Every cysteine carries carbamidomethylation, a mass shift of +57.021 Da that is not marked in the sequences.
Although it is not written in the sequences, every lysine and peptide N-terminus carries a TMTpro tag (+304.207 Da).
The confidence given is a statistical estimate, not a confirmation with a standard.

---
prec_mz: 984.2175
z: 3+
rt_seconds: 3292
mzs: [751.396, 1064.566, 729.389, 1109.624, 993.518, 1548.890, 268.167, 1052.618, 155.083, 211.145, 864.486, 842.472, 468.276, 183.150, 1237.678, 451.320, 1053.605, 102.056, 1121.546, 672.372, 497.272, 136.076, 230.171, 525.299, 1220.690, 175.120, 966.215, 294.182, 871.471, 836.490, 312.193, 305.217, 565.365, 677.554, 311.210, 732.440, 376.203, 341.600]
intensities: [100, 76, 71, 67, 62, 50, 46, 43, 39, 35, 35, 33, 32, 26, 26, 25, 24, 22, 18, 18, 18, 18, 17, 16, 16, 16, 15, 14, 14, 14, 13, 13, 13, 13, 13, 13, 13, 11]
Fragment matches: 175.120 y1, 672.372 y6, 729.389 y7, 842.472 y8, 1052.618 y10, 1109.624 y11, 1237.678 y12, 1548.890 y15, 468.276 b1, 525.299 b2, 751.396 b4, 864.486 b5, 993.518 b6, 1064.566 b7, 836.490 a5, 155.083 internal-GP, 183.150 internal-PL-28, 211.145 internal-PL, 268.167 internal-PGL, 294.182 internal-PLT-18, 312.193 internal-PLT, 497.272 internal-PLTQG, 102.056 imm. E, 136.076 imm. Y, 305.217 cleaved tag
Peptide candidates:
1. YGPEIEAPGLAPLTQGPLLGPEAVTR: 0.99
Chemical formula: C128[13C]7H217N31[15N]2O40
Calculated mass: 2949.6136 Da
Matched intensity: 82%
Cleavages seen: 14 of 25
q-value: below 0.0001
Taxon: Mus musculus
Order not fixed by the main ion series: P3-E4, P8-A11, P12-T14, P17-L18, P21-T25

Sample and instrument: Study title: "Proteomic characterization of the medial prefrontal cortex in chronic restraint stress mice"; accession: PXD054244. Derived from Mus musculus. The sample: material: medial prefrontal cortex. Digestion enzyme: trypsin. Mass spectrometer: Orbitrap Fusion Lumos.